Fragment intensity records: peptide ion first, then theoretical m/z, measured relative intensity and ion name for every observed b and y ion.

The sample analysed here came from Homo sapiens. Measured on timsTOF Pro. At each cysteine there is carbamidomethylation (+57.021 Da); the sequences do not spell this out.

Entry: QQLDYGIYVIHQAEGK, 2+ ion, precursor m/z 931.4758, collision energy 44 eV
370.208 [37] b_3
404.214 [48] y_4
485.235 [54] b_4
532.273 [41] y_5
648.299 [48] b_5
669.331 [100] y_6
782.416 [40] y_7
881.484 [46] y_8
981.468 [6] b_8
1044.547 [67] y_9
1080.536 [16] b_9
1214.653 [32] y_11
1330.679 [42] b_11

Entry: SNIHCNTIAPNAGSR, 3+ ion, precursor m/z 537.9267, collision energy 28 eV
319.172 [75] y_3
390.210 [37] y_4
504.252 [80] y_5
601.305 [97] y_6
612.256 [71] b_5
672.342 [100] y_7
726.299 [91] b_6
785.426 [64] y_8
827.346 [77] b_7
940.431 [51] b_8

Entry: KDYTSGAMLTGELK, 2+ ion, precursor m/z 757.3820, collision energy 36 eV
244.129 [49] b_2
260.197 [71] y_2
407.193 [100] b_3
446.261 [16] y_4
508.240 [65] b_4
547.309 [59] y_5
595.272 [34] b_5
652.294 [92] b_6
660.393 [97] y_6
723.331 [62] b_7
791.433 [26] y_7
854.371 [56] b_8
862.470 [32] y_8
919.492 [71] y_9
967.455 [58] b_9
1006.524 [46] y_10
1068.503 [74] b_10
1107.571 [74] y_11
1254.567 [41] b_12
1270.635 [33] y_12
1385.662 [35] y_13

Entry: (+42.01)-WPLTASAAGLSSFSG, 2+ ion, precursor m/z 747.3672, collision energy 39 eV
397.172 [84] y_4
540.282 [37] b_4
611.319 [38] b_5
698.351 [33] b_6
725.346 [25] y_8
769.388 [100] b_7
883.416 [19] y_10
1097.563 [50] b_11

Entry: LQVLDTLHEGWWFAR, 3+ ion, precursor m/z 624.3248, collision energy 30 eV
242.150 [54] b_2
579.304 [42] y_4
651.823 [82] y_10++
670.377 [60] b_6
709.336 [84] y_11++
765.878 [100] y_12++
815.412 [67] y_13++
822.405 [67] y_6
879.442 [72] y_14++
951.447 [6] y_7
1088.506 [33] y_8
1417.665 [50] y_11

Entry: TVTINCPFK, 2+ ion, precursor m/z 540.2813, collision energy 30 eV
294.181 [27] y_2
391.234 [67] y_3
551.265 [44] y_4
665.308 [62] y_5
778.392 [56] y_6
879.439 [100] y_7

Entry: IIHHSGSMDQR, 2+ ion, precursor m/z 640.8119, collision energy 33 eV
303.178 [100] y_2
364.234 [52] b_3
501.293 [46] b_4
549.245 [38] y_4
693.298 [45] y_6
780.331 [37] y_7
917.389 [42] y_8
978.446 [52] b_9
1054.448 [59] y_9
1106.505 [20] b_10

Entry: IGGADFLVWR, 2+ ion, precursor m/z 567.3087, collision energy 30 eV
361.198 [61] y_2
573.351 [76] y_4
720.419 [75] y_5
835.446 [100] y_6
963.505 [80] y_8
1020.526 [67] y_9

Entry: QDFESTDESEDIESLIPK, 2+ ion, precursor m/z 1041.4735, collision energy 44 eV
244.093 [74] b_2
391.161 [76] b_3
470.334 [75] y_4
520.204 [55] b_4
557.366 [56] y_5
607.236 [64] b_5
686.408 [79] y_6
708.284 [100] b_6
799.492 [44] y_7
823.310 [89] b_7
914.519 [76] y_8
952.353 [34] b_8
1043.562 [17] y_9
1130.594 [27] y_10
1283.455 [34] b_11
1374.663 [49] y_12
1475.711 [55] y_13

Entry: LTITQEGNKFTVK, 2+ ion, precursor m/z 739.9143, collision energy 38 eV
215.139 [91] b_2
494.297 [51] y_4
743.393 [40] b_7
793.457 [24] y_7
922.499 [100] y_8
1050.558 [46] y_9
1151.605 [71] y_10
1233.647 [57] b_11
1264.690 [39] y_11
1365.737 [87] y_12

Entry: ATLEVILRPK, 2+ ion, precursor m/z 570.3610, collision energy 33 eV
244.166 [45] y_2
400.267 [41] y_3
415.219 [75] b_4
513.351 [22] y_4
514.287 [32] b_5
626.435 [60] y_5
725.503 [100] y_6
854.546 [93] y_7
896.556 [36] b_8
967.630 [21] y_8

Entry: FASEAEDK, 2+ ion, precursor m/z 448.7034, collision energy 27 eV
262.140 [90] y_2
391.182 [46] y_3
462.219 [44] y_4
591.262 [58] y_5
678.294 [97] y_6
749.331 [100] y_7

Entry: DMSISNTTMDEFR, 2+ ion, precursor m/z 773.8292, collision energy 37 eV
322.187 [14] y_2
334.107 [100] b_3
447.191 [35] b_4
451.230 [57] y_3
566.257 [62] y_4
697.297 [62] y_5
749.313 [67] b_7
798.345 [78] y_6
899.393 [43] y_7
1013.436 [57] y_8
1100.468 [14] y_9
1213.552 [54] y_10
1300.584 [40] y_11